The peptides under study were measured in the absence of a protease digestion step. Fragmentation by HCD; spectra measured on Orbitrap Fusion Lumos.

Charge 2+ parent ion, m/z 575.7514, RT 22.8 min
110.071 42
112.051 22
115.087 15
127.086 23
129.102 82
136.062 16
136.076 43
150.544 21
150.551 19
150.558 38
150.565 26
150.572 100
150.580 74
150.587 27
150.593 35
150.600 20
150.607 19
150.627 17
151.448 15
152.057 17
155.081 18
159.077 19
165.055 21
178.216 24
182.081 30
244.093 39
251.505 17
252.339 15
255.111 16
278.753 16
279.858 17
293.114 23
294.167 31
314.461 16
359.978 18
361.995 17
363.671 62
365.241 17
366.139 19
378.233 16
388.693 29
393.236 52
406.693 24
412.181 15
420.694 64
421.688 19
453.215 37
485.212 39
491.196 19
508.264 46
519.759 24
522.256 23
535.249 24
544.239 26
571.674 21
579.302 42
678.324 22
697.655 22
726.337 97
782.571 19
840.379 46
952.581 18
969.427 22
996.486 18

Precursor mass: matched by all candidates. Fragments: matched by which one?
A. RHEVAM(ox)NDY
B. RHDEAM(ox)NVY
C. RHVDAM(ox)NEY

C (RHVDAM(ox)NEY). Matched b and y ions: 4 for A, 4 for B and 11 for C.

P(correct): 99%
Annotation:
110.071,Imm-H
136.076,Imm-Y
182.081,y(1)
293.114,y(2)-H2O
294.167,b(2)
363.671,b(6)++
365.241,a(3)
393.236,b(3)
412.181,b(7)-NH3++
420.694,b(7)++
485.212,b(8)++
508.264,b(4)
579.302,b(5)
726.337,b(6)
840.379,b(7)
969.427,b(8)